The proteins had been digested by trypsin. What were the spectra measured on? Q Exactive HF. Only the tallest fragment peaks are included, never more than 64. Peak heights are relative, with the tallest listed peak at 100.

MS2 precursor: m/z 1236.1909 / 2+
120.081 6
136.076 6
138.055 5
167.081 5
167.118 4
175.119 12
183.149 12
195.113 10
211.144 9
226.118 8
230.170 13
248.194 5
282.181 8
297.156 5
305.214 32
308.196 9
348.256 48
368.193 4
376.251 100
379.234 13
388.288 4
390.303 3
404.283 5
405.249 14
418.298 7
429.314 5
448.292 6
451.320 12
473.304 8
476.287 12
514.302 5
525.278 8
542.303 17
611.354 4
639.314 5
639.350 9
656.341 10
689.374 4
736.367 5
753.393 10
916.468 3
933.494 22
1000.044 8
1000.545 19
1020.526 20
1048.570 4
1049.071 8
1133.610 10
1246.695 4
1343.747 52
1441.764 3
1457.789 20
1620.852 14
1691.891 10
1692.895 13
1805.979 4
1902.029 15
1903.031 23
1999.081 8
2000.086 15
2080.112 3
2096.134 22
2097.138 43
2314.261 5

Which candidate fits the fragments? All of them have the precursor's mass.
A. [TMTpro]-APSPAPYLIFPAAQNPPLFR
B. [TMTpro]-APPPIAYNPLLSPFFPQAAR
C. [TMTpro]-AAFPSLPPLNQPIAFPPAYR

B, peptide [TMTpro]-APPPIAYNPLLSPFFPQAAR.

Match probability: 99%
Assignments: 175.119 -> y1; 542.303 -> y5; 689.374 -> y6; 933.494 -> y8; 1020.526 -> y9; 1133.610 -> y10; 1246.695 -> y11; 1343.747 -> y12; 1457.789 -> y13; 1620.852 -> y14; 1691.891 -> y15; 1902.029 -> y17; 1999.081 -> y18; 1000.044 -> y18²⁺; 2096.134 -> y19; 1048.570 -> y19²⁺; 376.251 -> b1; 473.304 -> b2; 525.278 -> y5-NH3; 916.468 -> y8-NH3; 348.256 -> a1; 167.118 -> int. PP-CO; 183.149 -> int. PI-CO; 195.113 -> int. PP; 211.144 -> int. PI; 226.118 -> int. PQ; 282.181 -> int. PIA; 297.156 -> int. PQA; 308.196 -> int. PPI; 368.193 -> int. PQAA; 379.234 -> int. PPIA; 405.249 -> int. PPPI; 476.287 -> int. PPPIA; 639.350 -> int. PPPIAY; 656.341 -> int. PPIAYN; 120.081 -> Imm-F; 136.076 -> Imm-Y; 305.214 -> whole tag; 1049.071 -> y19²⁺ 13C; 1692.895 -> y15 13C; 1903.031 -> y17 13C; 2000.086 -> y18 13C; 2097.138 -> y19 13C